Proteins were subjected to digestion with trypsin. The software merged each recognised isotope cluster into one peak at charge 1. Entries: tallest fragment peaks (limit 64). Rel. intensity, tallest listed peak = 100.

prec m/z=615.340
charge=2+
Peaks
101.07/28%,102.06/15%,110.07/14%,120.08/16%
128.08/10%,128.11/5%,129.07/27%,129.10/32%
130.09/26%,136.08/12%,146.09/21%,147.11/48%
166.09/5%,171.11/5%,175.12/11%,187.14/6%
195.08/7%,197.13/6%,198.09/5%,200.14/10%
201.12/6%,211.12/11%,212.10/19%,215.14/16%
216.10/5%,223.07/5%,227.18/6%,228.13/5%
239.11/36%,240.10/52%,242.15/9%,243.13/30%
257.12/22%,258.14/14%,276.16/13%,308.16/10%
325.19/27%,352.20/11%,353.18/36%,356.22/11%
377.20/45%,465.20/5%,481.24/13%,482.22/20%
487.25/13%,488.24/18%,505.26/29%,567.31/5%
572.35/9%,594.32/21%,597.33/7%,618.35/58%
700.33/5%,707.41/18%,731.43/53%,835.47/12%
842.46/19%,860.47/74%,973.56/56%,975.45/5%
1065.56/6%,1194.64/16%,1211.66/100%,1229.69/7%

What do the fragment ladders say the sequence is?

The precursor appears at m/z 615.340 with charge 2+; its neutral mass is 1228.665 Da.

The y-ion series, read from the C-terminus, with a start of 19.018 (water plus a proton):
y1 147.11: +128.09 = K
y2 276.16: +129.05 = E
y3 377.20: +101.04 = T
y4 505.26: +128.06 = Q
y5 618.35: +113.09 = L/I
y6 731.43: +113.08 = L/I
y7 860.47: +129.04 = E
y8 973.56: +113.09 = L/I
MH+ - last y ion: 256.11 = maybe Q + Q

So far the sequence reads [256.11]LELLQTEK, with masses in place of the unread parts. L = Leu or Ile.

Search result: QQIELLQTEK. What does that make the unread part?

The gap of 256.11 is QQ, calculated 256.117.
The peptide's calculated mass is 1228.666 Da.

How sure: 99%
Peak assignments: 101.07 (a1), 102.06 (immonium E), 129.10 (y1-H2O), 130.09 (y1-NH3), 147.11 (y1), 215.14 (int IE-CO), 227.18 (int LL), 239.11 (b2-H2O), 240.10 (b2-NH3), 242.15 (int QI), 243.13 (int IE), 257.12 (b2), 258.14 (y2-H2O), 276.16 (y2), 352.20 (b3-H2O), 353.18 (b3-NH3), 356.22 (int IEL), 377.20 (y3), 481.24 (b4-H2O), 482.22 (b4-NH3), 487.25 (y4-H2O), 488.24 (y4-NH3), 505.26 (y4), 594.32 (b5-H2O), 618.35 (y5), 707.41 (b6-H2O), 731.43 (y6), 835.47 (b7-H2O), 842.46 (y7-H2O), 860.47 (y7), 973.56 (y8), 1065.56 (b9-H2O)